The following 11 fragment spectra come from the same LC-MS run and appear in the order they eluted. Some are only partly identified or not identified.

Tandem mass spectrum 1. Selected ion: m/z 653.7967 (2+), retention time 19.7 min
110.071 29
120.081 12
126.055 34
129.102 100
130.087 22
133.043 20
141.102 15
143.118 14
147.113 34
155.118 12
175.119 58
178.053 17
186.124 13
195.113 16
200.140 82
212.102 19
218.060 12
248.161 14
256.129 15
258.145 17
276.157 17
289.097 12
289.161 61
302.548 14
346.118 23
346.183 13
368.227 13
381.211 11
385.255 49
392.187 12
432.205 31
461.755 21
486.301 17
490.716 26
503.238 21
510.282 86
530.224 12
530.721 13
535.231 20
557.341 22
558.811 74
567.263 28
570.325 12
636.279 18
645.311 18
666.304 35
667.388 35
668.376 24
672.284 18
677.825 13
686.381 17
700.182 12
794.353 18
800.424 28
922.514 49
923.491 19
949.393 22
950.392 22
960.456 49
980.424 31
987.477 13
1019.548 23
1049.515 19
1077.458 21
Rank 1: NIQNYHMDNR with an M+2 precursor (prob. 0.99)
Interpreted peaks:
y1 175.119
y2 289.161
y4 535.231
y5 672.284
y7 949.393
y8 1077.458
y8-H2O++ 530.224
y8-NH3++ 530.721
a2 200.140
immonium H 110.071
y7 isotope 950.392

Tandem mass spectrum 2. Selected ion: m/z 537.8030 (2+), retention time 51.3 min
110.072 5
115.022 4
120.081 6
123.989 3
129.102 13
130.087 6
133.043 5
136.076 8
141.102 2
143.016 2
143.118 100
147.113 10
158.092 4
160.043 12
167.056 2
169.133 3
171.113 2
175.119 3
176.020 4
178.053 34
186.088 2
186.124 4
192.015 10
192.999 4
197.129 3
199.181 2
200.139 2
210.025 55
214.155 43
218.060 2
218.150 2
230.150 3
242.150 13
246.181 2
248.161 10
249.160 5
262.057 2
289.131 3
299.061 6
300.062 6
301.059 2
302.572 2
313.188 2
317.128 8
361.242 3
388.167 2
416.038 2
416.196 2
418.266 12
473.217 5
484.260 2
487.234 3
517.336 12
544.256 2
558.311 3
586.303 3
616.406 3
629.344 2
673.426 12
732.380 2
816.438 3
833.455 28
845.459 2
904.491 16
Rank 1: [Carbamidomethyl]-LAC[Carbamidomethyl]GVVGITK (prob. 0.85)
Interpreted peaks:
y1 147.113
y2 248.161
y3 361.242
y4 418.266
y5 517.336
y6 616.406
y7 673.426
y8 833.455
y9 904.491
b1 171.113
b2 242.150
y1-H2O 129.102
y1-NH3 130.087
y2-H2O 230.150
a1 143.118
a2 214.155
C[Carbamidomethyl]G internal 218.060
GVVG internal 313.188
C[Carbamidomethyl]GV internal 317.128
AC[Carbamidomethyl]GV internal 388.167
C[Carbamidomethyl]GVV internal 416.196
immonium C(cam) 133.043

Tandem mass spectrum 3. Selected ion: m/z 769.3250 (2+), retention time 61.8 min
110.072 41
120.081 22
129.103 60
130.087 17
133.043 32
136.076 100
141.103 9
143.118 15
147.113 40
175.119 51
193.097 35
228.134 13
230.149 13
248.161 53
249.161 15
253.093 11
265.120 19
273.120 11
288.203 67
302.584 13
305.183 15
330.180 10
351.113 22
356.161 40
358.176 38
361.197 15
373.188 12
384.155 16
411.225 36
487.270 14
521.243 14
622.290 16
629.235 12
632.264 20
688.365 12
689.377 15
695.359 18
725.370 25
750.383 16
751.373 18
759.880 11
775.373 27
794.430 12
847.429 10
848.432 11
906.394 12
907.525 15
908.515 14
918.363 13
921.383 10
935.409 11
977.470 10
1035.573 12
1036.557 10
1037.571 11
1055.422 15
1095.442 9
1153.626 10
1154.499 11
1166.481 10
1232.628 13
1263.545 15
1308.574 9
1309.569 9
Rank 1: [Carbamidomethyl]-YYVHDADFC[Carbamidomethyl]YK (prob. 0.65)
Interpreted peaks:
y1 147.113
y7 918.363
y8 1055.422
y9 1154.499
b2 384.155
b7 921.383
y1-H2O 129.103
y1-NH3 130.087
a1 193.097
a2 356.161
immonium H 110.072
immonium F 120.081
immonium C(cam) 133.043
immonium Y 136.076

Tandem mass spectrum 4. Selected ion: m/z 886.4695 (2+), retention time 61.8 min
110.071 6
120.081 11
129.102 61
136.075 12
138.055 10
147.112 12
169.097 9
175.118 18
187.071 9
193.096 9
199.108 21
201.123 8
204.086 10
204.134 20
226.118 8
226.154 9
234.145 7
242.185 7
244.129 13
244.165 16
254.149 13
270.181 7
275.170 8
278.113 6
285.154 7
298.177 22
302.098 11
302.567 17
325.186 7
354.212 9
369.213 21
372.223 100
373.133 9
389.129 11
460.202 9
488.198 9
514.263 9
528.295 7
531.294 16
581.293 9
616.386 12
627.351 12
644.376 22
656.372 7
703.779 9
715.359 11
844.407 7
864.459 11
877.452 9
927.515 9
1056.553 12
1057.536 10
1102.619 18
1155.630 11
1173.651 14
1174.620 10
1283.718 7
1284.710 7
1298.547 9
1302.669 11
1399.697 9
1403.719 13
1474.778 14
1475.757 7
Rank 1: TDDGVKVEGTINGLPAGK with an M+1 precursor (prob. 0.99)
Interpreted peaks:
y1 147.112
y2 204.134
y3 275.170
y4 372.223
y7 656.372
y10 927.515
y11 1056.553
y12 1155.630
y13 1283.718
b4 389.129
b5 488.198
b7 715.359
b8 844.407
b14 1399.697
y1-H2O 129.102
y4-H2O 354.212
a5 460.202
parent-NH3++ 877.452
PAG internal 226.118
ING internal 285.154
y13 isotope 1284.710

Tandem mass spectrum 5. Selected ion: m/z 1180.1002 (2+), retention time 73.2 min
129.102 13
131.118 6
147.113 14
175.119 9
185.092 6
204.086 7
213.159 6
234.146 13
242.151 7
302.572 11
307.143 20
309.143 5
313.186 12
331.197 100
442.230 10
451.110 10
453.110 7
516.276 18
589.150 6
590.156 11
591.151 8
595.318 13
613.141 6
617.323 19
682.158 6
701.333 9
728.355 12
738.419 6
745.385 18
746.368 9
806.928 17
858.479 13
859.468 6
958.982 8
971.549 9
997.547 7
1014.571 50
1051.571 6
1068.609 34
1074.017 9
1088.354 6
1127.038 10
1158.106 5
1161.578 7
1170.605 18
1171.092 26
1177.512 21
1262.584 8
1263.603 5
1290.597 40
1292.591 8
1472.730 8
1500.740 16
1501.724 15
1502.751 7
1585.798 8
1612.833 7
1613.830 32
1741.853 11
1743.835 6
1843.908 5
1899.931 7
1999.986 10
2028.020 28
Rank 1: IVTESTDC[Carbamidomethyl]RDIPIIQTGQPSK with an M+1 precursor (prob. 0.99)
Interpreted peaks:
y1 147.113
y2 234.146
y3 331.197
y5 516.276
y6 617.323
y7 745.385
y8 858.479
y9 971.549
y10 1068.609
y14 1612.833
y14++ 806.928
b2 213.159
b7 746.368
b10 1177.512
b11 1290.597
b13 1500.740
b14 1613.830
b15 1741.853
b17 1899.931
b18 2028.020
y1-H2O 129.102
y3-H2O 313.186
y4-NH3 442.230
y10-NH3 1051.571
b7-H2O 728.355
a13 1472.730
parent-H2O++ 1170.605
parent-NH3++ 1171.092
PS internal 185.092
IQ internal 242.151

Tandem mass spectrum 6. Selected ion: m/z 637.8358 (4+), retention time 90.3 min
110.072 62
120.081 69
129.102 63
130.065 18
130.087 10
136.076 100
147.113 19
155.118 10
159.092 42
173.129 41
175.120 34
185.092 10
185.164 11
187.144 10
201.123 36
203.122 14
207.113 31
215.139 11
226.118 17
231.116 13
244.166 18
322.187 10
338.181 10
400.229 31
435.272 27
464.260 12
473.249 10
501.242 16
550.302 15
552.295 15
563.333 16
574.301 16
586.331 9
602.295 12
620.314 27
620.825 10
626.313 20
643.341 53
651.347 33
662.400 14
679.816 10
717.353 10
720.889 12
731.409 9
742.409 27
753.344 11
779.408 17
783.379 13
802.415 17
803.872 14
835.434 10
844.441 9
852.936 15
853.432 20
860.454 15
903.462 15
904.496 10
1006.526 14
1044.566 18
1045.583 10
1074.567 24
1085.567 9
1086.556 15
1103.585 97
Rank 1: KLEGTNVTTYSLHPGAVQTDIFR with an M+1 precursor (prob. 0.99)
Interpreted peaks:
y1 175.120
y2 322.187
y3 435.272
y4 550.302
y5 651.347
y6 779.408
y9 1006.526
y10 1103.585
y10++ 552.295
y11++ 620.825
y13++ 720.889
y14++ 802.415
y15++ 852.936
y16++ 903.462
b6 643.341
b7 742.409
b16++ 835.434
y10-H2O 1085.567
y10-NH3 1086.556
b6-NH3 626.313
VT-CO internal 173.129
VT internal 201.123
PGA internal 226.118
SLH internal 338.181
immonium H 110.072
immonium F 120.081
immonium Y 136.076
y15++ isotope 853.432

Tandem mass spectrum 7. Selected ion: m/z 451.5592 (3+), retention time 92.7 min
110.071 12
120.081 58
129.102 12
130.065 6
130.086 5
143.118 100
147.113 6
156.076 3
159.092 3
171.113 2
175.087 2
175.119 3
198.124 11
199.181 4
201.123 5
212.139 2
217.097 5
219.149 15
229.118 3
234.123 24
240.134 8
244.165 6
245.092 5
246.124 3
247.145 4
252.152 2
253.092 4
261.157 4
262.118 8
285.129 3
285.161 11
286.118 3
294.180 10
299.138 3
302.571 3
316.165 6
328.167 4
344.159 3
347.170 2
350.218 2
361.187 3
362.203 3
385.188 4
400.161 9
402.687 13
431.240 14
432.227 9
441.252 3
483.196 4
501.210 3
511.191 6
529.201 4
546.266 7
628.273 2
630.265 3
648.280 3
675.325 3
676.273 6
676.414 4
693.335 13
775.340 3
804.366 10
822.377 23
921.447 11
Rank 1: [Carbamidomethyl]-LNFVEFDHFK (prob. 0.90)
Interpreted peaks:
y1 147.113
y2 294.180
y3 431.240
y4 546.266
y5 693.335
y5++ 347.170
y6 822.377
y7 921.447
b1 171.113
b3 432.227
y1-H2O 129.102
y1-NH3 130.086
y5-H2O 675.325
y6-H2O 804.366
y6-H2O++ 402.687
a1 143.118
VE-CO internal 201.123
FV-CO internal 219.149
VE internal 229.118
NF-CO internal 234.123
FV internal 247.145
DH internal 253.092
NF internal 262.118
NFV internal 361.187
FDH internal 400.161
EFDH internal 529.201
immonium H 110.071
immonium F 120.081

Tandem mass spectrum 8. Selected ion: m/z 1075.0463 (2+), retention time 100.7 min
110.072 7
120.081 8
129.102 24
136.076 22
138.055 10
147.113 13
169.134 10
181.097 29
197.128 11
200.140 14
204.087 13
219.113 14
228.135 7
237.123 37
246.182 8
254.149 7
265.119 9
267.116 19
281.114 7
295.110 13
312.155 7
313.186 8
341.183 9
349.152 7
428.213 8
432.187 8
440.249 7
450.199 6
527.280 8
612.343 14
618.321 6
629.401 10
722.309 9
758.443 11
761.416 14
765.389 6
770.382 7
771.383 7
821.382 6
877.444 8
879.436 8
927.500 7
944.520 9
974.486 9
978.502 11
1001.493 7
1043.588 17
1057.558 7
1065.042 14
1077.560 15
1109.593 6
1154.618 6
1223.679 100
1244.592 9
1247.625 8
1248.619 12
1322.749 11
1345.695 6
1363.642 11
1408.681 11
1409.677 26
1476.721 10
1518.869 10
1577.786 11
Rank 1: AKLEQ[Deamidated]TLDELEDSLEREK with an M+2 precursor (prob. 0.50) or AKLEQTLDELEDSLEREK with an M+3 precursor (prob. 0.10)
Interpreted peaks, assuming the first:
y1 147.113
y6 761.416
b2 200.140
y1-H2O 129.102
parent-H2O++ 1065.042

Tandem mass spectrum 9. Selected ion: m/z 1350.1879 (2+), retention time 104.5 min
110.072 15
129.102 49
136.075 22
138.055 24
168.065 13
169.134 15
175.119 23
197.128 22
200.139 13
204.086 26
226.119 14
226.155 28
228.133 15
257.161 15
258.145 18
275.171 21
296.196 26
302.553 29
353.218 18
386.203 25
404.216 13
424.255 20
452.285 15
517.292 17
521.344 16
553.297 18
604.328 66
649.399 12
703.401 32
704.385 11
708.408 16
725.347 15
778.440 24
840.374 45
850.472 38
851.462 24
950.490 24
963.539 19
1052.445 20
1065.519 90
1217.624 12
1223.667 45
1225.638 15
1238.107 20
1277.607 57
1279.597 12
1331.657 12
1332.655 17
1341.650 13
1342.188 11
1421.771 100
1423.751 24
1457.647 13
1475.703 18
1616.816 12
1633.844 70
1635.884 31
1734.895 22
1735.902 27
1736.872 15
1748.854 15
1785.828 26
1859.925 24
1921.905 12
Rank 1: PKPVVQEGDDPDPTPYLFVSLEQK with an M+1 precursor (prob. 0.99)
Interpreted peaks:
y2 275.171
y3 404.216
y4 517.292
y5 604.328
y6 703.401
y7 850.472
y8 963.539
y10 1223.667
y12 1421.771
y14 1633.844
y15 1748.854
b2 226.155
b5 521.344
b6 649.399
b7 778.440
b9 950.490
b10 1065.519
b12 1277.607
b14 1475.703
y1-H2O 129.102
y2-H2O 257.161
y2-NH3 258.145
y3-H2O 386.203
y14-NH3 1616.816
PV-CO internal 169.134
PV internal 197.128
VQ-CO internal 200.139
VQ internal 228.133
PVV internal 296.196
PVVQ internal 424.255
PVVQE internal 553.297
immonium Y 136.075

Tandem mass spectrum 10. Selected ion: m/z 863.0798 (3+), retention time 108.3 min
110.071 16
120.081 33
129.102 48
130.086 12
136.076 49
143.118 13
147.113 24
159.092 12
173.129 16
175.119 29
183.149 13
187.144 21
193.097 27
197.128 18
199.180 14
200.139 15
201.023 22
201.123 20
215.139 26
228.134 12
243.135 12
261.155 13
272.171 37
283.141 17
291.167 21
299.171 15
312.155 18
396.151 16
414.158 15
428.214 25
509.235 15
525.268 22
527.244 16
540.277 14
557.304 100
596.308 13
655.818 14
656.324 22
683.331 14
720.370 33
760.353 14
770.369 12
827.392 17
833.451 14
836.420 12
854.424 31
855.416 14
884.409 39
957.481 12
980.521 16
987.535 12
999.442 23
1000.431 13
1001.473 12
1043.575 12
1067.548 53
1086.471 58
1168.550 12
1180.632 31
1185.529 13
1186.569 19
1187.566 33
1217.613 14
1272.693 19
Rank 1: LGQEPETVFADITVSDGGSSASFSGK with an M+1 precursor (prob. 0.99)
Interpreted peaks:
y1 147.113
y3 291.167
y6 596.308
y7 683.331
y8 770.369
y9 827.392
y10 884.409
y11 999.442
y12 1086.471
y13 1185.529
b3 299.171
b4 428.214
b5 525.268
b8 854.424
b11 1187.566
y1-H2O 129.102
y1-NH3 130.086
b8-H2O 836.420
a2 143.118
immonium F 120.081

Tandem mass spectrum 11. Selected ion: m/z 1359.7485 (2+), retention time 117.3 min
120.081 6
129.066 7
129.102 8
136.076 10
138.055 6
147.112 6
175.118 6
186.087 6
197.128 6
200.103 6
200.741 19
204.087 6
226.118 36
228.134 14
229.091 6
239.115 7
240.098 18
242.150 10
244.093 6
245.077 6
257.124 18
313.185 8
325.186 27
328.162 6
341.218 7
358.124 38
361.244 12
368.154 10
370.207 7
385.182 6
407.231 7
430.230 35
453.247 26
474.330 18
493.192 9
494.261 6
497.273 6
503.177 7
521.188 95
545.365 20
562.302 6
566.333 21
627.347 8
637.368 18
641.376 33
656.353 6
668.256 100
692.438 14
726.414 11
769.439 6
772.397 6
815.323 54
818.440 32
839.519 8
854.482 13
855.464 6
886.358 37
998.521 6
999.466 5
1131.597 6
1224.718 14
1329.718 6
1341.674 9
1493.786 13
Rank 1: no reliable match

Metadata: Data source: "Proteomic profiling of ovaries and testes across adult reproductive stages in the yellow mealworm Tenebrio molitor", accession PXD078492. organism=Tenebrio molitor. The sample: material: ovary; time: 1 days post-eclosion. The digesting enzyme was trypsin. Spectra from Q Exactive HF, fragmentation method HCD.